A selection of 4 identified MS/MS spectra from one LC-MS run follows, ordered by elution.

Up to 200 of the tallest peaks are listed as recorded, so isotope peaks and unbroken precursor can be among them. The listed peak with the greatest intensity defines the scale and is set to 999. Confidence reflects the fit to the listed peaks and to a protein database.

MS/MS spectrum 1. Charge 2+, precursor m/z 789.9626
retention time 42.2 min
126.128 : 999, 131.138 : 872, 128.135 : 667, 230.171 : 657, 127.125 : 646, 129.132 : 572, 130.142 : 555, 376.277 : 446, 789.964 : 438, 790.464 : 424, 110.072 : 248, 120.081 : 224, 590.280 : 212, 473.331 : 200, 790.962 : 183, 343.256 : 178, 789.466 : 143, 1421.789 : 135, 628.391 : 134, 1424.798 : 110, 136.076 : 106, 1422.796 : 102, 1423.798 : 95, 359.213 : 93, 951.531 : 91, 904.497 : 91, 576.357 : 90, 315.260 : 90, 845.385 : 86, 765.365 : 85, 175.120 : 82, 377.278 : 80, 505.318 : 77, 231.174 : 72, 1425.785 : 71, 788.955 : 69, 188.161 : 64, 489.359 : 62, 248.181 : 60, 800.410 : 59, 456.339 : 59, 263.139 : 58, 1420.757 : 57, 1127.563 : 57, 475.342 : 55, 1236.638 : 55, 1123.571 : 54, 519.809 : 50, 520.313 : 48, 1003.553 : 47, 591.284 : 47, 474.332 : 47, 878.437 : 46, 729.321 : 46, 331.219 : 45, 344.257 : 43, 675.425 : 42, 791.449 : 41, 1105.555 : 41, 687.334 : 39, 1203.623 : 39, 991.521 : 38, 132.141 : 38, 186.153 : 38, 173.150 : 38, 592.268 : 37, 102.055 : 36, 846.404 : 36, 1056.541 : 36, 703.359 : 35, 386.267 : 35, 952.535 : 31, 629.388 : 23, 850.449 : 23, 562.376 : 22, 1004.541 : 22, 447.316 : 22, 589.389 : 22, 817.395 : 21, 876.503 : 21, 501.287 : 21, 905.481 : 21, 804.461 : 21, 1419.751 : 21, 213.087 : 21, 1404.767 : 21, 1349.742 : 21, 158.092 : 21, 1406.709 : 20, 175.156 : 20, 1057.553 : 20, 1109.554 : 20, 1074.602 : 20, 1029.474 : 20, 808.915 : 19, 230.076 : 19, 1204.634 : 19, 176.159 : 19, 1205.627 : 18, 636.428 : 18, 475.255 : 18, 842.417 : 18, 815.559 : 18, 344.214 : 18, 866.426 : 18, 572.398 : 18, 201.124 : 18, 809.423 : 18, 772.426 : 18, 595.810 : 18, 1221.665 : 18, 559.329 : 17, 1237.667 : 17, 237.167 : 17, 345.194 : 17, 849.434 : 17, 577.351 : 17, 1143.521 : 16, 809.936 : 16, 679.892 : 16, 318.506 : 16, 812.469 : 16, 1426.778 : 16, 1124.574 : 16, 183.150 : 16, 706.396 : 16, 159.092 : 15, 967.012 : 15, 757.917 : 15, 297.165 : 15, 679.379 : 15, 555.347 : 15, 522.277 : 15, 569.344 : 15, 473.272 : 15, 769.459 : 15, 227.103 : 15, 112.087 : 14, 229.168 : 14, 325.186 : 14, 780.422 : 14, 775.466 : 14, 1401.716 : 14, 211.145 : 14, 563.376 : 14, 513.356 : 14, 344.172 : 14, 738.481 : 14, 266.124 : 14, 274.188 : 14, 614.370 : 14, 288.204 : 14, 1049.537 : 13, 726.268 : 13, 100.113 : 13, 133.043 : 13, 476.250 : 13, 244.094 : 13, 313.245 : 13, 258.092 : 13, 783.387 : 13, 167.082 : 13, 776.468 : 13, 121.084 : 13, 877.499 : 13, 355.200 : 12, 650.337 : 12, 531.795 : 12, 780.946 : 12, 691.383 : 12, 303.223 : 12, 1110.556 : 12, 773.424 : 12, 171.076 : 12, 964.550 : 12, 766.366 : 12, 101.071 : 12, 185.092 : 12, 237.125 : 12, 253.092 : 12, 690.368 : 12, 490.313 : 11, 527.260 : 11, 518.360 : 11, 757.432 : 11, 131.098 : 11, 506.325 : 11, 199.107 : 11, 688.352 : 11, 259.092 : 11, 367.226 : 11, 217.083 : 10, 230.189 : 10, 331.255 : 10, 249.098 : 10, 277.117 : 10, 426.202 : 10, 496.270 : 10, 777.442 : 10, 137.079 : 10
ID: [+229.1629]-LIGDFEVAEK[+229.1629]
P(correct): 0.99
Mods: a TMT 6/10/11-plex tag on the N-terminus and a TMT 6/10/11-plex tag on K10
Molecular formula: C67[13C]8H121N13[15N]2O21
Monoisotopic mass: 1577.9071 Da
Bonds covered: 9 of 9
From protein: Apolipoprotein B-100 (APOB, P04114)
Taxon: Homo sapiens
Neutral mass: 1577.911 Da
Cleavage: one end was not made by the enzyme
Assigned peaks: 102.055 Imm-E; 120.081 Imm-F; 121.084 Imm-F 13C; 126.128 tag reporter; 127.125 tag reporter; 128.135 tag reporter; 129.132 tag reporter; 130.142 tag reporter; 131.138 tag reporter; 132.141 tag reporter 13C; 230.171 intact tag; 231.174 intact tag 13C; 315.260 a1; 343.256 b1; 344.257 b1 13C; 376.277 y1; 377.278 y1 13C; 456.339 b2; 505.318 y2; 506.325 y2 13C; 513.356 b3; 559.329 y3-NH3; 576.357 y3; 628.391 b4; 675.425 y4; 757.432 b5-H2O; 775.466 b5; 776.468 b5 13C; 780.946 p-H2O^2; 789.964 p^2; 790.464 p^2 13C; 790.962 p^2 13C2; 804.461 y5; 876.503 a6; 877.499 a6 13C; 904.497 b6; 951.531 y6; 952.535 y6 13C; 1003.553 b7; 1049.537 y7-NH3; 1074.602 b8; 1105.555 y8-H2O; 1123.571 y8; 1124.574 y8 13C; 1203.623 b9; 1204.634 b9 13C; 1205.627 b9 13C2

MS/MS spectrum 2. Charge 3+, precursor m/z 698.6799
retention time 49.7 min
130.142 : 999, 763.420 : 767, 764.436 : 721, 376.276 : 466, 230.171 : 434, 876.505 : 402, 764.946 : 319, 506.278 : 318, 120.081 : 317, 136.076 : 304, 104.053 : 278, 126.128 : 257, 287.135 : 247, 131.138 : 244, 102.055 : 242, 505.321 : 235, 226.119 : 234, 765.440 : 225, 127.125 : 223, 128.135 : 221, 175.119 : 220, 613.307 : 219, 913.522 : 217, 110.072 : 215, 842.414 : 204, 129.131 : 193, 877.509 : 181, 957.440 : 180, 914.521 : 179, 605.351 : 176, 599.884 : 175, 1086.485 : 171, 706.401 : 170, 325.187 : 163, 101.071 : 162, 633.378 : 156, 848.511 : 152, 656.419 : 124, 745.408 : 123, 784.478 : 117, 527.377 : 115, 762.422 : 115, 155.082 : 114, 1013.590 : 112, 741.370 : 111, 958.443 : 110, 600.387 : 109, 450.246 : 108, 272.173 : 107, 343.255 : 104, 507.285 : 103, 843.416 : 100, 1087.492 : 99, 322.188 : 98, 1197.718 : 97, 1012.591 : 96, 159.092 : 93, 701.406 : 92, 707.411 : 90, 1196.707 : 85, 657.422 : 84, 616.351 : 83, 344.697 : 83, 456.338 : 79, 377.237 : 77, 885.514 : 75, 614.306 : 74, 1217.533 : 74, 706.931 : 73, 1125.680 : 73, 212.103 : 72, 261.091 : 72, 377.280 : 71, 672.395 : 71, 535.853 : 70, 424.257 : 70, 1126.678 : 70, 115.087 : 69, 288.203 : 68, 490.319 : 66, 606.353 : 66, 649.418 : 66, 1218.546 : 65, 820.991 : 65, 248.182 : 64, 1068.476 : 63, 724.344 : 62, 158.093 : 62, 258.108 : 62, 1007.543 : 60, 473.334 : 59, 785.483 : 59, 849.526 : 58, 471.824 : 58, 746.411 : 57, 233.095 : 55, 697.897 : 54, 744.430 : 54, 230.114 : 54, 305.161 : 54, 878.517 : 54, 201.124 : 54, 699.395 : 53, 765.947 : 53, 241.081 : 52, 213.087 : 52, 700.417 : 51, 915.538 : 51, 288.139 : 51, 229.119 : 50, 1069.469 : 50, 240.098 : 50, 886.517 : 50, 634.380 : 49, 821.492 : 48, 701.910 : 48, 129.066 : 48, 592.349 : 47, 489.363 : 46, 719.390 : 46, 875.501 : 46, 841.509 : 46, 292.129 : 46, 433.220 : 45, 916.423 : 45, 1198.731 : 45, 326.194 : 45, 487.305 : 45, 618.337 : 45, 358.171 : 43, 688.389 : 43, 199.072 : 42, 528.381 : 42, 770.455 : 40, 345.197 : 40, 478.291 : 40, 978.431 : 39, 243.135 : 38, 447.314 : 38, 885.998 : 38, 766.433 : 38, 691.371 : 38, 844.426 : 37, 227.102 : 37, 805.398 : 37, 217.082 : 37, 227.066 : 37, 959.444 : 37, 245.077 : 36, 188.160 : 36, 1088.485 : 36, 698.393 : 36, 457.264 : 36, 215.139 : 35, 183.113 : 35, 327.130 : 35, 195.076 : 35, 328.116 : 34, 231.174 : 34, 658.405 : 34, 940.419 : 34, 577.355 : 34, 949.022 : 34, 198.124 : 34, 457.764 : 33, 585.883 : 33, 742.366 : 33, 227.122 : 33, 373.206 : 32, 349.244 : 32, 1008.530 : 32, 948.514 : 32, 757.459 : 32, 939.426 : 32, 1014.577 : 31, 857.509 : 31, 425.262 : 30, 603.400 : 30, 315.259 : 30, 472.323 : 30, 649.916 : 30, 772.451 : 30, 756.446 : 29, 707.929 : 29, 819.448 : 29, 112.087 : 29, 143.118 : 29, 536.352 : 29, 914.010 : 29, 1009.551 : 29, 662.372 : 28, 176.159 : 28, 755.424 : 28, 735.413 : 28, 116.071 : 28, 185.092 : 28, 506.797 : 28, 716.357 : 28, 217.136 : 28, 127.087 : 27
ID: [+229.1629]-FEVTGLMEDTQYQFR at M+1
P(correct): 0.99
Mods: a TMT 6/10/11-plex tag on the N-terminus
Molecular formula: C91[13C]4H142N21[15N]O29S
Monoisotopic mass: 2092.0138 Da
Bonds covered: 14 of 14
From protein: Titin (TTN, Q8WZ42)
Taxon: Homo sapiens
Neutral mass: 2093.018 Da (M+1 peak)
Assigned peaks: 101.071 Imm-Q; 102.055 Imm-E; 104.053 Imm-M; 112.087 Imm-R-NH3; 120.081 Imm-F; 126.128 tag reporter; 127.125 tag reporter; 128.135 tag reporter; 129.131 tag reporter; 130.142 tag reporter; 131.138 tag reporter; 136.076 Imm-Y; 158.093 y1-NH3; 175.119 y1; 230.171 intact tag; 231.174 intact tag 13C; 305.161 y2-NH3; 322.188 y2; 349.244 a1; 377.237 b1; 433.220 y3-NH3; 450.246 y3; 478.291 a2; 506.278 b2; 507.285 b2 13C; 577.355 a3; 605.351 b3; 606.353 b3 13C; 613.307 y4; 614.306 y4 13C; 688.389 b4-H2O; 706.401 b4; 707.411 b4 13C; 724.344 y5-NH3; 741.370 y5; 742.366 y5 13C; 745.408 b5-H2O; 746.411 b5-H2O 13C; 763.420 b5; 842.414 y6; 843.416 y6 13C; 844.426 y6 13C2; 848.511 a6; 876.505 b6; 877.509 b6 13C; 878.517 b6 13C2; 939.426 y7-H2O; 940.419 y7-NH3; 957.440 y7; 958.443 y7 13C; 959.444 y7 13C2; 1007.543 b7; 1068.476 y8-H2O; 1086.485 y8; 1087.492 y8 13C; 1217.533 y9; 1218.546 y9 13C

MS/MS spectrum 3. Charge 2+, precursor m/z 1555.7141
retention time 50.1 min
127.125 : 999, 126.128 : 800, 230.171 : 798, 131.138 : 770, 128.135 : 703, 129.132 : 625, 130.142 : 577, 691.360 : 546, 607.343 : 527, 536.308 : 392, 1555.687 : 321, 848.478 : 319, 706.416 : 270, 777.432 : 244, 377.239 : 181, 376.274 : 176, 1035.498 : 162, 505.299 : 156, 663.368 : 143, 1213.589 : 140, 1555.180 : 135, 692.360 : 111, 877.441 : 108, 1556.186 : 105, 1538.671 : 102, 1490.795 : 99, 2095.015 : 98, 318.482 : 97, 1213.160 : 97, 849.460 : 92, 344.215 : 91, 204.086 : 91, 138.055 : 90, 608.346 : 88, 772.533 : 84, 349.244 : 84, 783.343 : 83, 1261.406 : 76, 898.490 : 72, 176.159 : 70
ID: [+229.1629]-FQGEWGTIC[+57.0215]DDGWDSYDAAVAC[+57.0215]K[+229.1629] at M+1
P(correct): 0.99
Mods: a TMT 6/10/11-plex tag on the N-terminus, carbamidomethylation on C9, carbamidomethylation on C22 and a TMT 6/10/11-plex tag on K23
Molecular formula: C131[13C]8H199N31[15N]2O44S2
Monoisotopic mass: 3108.3999 Da
Bonds covered: 12 of 22
From protein: Scavenger receptor cysteine-rich type 1 protein M130 (CD163, Q86VB7)
Taxon: Homo sapiens
Neutral mass: 3109.414 Da (M+1 peak)
Assigned peaks: 126.128 tag reporter; 127.125 tag reporter; 128.135 tag reporter; 129.132 tag reporter; 130.142 tag reporter; 131.138 tag reporter; 230.171 intact tag; 349.244 a1; 376.274 y1; 377.239 b1; 505.299 b2; 536.308 y2; 607.343 y3; 608.346 y3 13C; 663.368 a4; 691.360 b4; 692.360 b4 13C; 706.416 y4; 848.478 y6; 877.441 b5; 1035.498 b7; 1213.589 y9; 1538.671 b11

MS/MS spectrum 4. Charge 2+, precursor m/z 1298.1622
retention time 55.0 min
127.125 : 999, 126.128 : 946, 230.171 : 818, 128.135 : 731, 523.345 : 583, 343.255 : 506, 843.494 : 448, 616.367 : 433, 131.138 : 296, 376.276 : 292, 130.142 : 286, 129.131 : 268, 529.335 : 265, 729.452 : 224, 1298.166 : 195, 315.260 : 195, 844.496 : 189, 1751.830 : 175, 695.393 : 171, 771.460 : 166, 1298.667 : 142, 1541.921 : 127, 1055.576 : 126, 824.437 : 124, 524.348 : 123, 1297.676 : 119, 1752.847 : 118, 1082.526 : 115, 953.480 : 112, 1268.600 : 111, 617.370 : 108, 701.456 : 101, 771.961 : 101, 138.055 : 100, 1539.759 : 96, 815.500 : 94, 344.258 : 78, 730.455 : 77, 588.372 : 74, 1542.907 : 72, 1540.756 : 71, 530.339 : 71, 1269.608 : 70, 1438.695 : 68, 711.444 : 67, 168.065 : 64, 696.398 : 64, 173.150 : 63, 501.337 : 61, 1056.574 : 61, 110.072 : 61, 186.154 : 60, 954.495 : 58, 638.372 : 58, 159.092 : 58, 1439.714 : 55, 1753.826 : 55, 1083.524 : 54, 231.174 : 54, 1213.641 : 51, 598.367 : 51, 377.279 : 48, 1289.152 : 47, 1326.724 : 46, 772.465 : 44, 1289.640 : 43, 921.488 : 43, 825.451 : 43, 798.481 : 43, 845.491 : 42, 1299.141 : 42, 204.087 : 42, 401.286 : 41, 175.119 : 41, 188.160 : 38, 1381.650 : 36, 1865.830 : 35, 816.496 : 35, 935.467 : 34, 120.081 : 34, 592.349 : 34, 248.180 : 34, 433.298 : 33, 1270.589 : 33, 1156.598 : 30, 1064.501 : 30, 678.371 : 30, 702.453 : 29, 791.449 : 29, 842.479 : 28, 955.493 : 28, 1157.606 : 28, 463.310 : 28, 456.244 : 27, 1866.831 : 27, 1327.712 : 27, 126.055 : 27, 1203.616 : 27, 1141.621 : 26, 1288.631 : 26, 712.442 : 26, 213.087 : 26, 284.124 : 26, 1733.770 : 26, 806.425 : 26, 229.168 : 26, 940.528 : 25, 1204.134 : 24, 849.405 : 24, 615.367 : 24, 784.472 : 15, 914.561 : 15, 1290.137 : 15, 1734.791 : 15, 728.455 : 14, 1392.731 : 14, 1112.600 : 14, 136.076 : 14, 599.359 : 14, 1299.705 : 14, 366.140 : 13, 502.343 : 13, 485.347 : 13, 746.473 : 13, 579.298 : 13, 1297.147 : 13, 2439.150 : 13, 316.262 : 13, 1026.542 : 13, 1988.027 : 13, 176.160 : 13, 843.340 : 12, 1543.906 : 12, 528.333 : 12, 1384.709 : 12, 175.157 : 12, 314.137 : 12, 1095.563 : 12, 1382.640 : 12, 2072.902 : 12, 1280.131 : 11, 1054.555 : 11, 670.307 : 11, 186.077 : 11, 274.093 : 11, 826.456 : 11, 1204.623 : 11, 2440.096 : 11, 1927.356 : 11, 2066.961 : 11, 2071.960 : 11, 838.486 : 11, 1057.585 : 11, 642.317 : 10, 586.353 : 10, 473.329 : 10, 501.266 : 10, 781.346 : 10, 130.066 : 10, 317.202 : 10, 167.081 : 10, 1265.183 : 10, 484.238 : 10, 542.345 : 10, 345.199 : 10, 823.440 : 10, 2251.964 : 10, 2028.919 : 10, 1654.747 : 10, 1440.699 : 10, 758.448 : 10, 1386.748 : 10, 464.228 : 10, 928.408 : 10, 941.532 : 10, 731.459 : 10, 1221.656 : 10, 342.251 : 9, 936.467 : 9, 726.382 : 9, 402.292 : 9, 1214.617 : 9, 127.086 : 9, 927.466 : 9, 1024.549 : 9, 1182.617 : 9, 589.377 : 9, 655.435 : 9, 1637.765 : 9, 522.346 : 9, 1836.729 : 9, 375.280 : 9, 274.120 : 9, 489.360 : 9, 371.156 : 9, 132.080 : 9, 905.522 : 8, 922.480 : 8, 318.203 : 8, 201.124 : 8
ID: [+229.1629]-LWSLNPDTGLWEEEGDFK[+229.1629] at M+1
P(correct): 0.99
Mods: a TMT 6/10/11-plex tag on the N-terminus and a TMT 6/10/11-plex tag on K18
Molecular formula: C114[13C]8H178N24[15N]2O36
Monoisotopic mass: 2593.3106 Da
Bonds covered: 16 of 17
From protein: Cartilage intermediate layer protein 1 (CILP, O75339)
Taxon: Homo sapiens
Neutral mass: 2594.310 Da (M+1 peak)
Assigned peaks: 120.081 Imm-F; 126.128 tag reporter; 127.125 tag reporter; 128.135 tag reporter; 129.131 tag reporter; 130.142 tag reporter; 131.138 tag reporter; 159.092 Imm-W; 201.124 SL internal; 213.087 PD internal; 230.171 intact tag; 231.174 intact tag 13C; 274.120 WS internal; 314.137 PDT internal; 315.260 a1; 316.262 a1 13C; 343.255 b1; 344.258 b1 13C; 371.156 PDTG internal; 376.276 y1; 377.279 y1 13C; 484.238 PDTGL internal; 501.337 a2; 502.343 a2 13C; 523.345 y2; 524.348 y2 13C; 529.335 b2; 530.339 b2 13C; 588.372 a3; 589.377 a3 13C; 616.367 b3; 617.370 b3 13C; 638.372 y3; 678.371 y4-NH3; 695.393 y4; 696.398 y4 13C; 701.456 a4; 711.444 b4-H2O; 712.442 b4-H2O 13C; 729.452 b4; 730.455 b4 13C; 731.459 b4 13C2; 806.425 y5-H2O; 815.500 a5; 816.496 a5 13C; 824.437 y5; 843.494 b5; 844.496 b5 13C; 935.467 y6-H2O; 936.467 y6-H2O 13C; 953.480 y6; 1055.576 b7; 1056.574 b7 13C; 1057.585 b7 13C2; 1064.501 y7-H2O; 1082.526 y7; 1083.524 y7 13C; 1213.641 b9; 1268.600 y8; 1269.608 y8 13C; 1289.152 p-NH3^2; 1326.724 b10; 1438.695 y10; 1539.759 y11; 1540.756 y11 13C; 1637.765 y12-NH3; 1751.830 y13; 1752.847 y13 13C

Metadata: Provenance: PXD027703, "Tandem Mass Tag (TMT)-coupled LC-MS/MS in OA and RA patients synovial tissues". This sample is of Homo sapiens origin. Quantitative proteomics comparing synovial tissue from rheumatoid arthritis and osteoarthritis patients undergoing joint replacement. Patient samples were pooled into three groups per disease, TMT-labelled, combined into one multiplex and fractionated by high pH reversed phase; each run is one fraction of the mixed sample. Conditions of this sample: run type: fraction series; material: synovial tissue; mixed groups: rheumatoid arthritis pools and osteoarthritis pools; extract: high pH reversed-phase peptide fraction. The sample was digested using trypsin. Spectra were recorded on Q Exactive using HCD fragmentation.